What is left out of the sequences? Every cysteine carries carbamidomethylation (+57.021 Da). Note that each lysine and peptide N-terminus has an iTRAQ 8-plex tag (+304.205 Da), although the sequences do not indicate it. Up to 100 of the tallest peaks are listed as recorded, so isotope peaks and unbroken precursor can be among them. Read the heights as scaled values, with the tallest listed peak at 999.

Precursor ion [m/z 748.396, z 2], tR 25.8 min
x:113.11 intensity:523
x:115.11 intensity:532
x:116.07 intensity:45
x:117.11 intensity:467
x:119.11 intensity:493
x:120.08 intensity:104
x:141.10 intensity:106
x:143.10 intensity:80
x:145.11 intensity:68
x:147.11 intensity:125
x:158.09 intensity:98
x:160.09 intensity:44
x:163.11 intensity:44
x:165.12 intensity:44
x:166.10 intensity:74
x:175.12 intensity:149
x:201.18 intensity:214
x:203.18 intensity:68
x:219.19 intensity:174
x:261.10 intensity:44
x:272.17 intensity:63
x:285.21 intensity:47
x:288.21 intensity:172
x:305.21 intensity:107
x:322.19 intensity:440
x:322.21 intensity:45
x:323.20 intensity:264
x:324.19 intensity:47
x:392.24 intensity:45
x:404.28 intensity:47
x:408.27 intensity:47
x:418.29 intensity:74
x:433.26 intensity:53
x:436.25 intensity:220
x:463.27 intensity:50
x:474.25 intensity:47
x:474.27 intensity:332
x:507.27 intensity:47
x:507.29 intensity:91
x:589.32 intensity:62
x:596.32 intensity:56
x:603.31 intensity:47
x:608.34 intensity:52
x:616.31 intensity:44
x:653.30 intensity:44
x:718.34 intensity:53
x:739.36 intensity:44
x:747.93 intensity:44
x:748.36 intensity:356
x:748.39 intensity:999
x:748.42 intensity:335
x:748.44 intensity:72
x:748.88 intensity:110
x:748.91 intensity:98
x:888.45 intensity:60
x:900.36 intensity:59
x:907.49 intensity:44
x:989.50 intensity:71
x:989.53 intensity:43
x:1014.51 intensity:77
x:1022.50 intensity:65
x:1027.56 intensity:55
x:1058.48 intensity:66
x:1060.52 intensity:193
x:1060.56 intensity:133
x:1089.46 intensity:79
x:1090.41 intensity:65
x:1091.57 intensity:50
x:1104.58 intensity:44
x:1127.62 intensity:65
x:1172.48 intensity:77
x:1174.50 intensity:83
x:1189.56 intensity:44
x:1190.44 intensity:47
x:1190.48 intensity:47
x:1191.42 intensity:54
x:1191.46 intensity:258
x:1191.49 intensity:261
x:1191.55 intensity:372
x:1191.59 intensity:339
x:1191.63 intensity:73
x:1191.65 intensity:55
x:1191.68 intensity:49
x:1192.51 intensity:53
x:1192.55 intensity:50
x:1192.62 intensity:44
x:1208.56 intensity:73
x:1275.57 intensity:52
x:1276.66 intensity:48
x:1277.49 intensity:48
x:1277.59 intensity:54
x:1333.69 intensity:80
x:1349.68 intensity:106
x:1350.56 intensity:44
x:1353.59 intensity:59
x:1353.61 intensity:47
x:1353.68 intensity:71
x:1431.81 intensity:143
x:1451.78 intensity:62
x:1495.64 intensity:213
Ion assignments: y1 at 175.12; y2 at 288.21; y4 at 474.27; y6 at 718.34; y8 at 888.45; y9 at 989.50; y10 at 1060.52; b1 at 436.25; b2 at 507.29; b3 at 608.34; b6 at 907.49; b7 at 1022.50; b9 at 1208.56; y1-NH3 at 158.09; precursor++ at 748.39; reporter at 113.11; reporter at 115.11; reporter at 117.11; reporter at 119.11
Interpretation: MATGIEDGELR (very likely, 90%)
Mods: only the fixed ones
Elemental formula: C55[13C]7H106N17[15N]O22S
Matched intensity: 38%
Bond coverage: 8 of 10
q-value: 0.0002
From protein: Cullin family profile domain-containing protein (CUL4A, A0ABI8A9Y5)
Organism: Felis catus

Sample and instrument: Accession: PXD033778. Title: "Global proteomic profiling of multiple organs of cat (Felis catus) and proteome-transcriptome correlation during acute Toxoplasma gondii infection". The sample is from Felis catus. Digestion was done with trypsin. Tandem mass spectra were obtained on TripleTOF 5600.